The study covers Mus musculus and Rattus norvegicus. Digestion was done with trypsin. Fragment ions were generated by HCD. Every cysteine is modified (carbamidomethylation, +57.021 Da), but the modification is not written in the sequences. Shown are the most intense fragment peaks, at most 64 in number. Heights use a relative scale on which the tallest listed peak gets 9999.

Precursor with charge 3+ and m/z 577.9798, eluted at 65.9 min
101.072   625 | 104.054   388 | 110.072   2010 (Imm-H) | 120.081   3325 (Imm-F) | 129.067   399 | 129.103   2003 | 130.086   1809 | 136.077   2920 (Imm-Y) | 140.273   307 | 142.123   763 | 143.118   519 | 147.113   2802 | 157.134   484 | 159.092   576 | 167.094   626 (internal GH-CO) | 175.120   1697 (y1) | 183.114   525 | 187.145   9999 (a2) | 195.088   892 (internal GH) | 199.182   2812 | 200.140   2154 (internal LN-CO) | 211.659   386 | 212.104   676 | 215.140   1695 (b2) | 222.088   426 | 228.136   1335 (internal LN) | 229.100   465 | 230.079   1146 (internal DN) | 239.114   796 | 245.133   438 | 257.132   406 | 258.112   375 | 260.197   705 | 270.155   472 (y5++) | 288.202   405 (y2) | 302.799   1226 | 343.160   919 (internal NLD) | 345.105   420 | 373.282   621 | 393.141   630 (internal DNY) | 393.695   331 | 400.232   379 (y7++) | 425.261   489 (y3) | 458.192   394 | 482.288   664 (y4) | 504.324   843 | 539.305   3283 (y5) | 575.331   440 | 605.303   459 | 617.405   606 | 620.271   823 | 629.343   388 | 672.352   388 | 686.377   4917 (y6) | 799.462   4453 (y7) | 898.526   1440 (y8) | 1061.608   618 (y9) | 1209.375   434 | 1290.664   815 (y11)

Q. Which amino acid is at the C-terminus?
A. Arginine (R)

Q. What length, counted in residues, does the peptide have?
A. A total of 15 residues.

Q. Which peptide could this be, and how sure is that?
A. TLNLDNYVIFGGHLR
Chance of being right: 99%

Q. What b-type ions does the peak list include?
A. b2.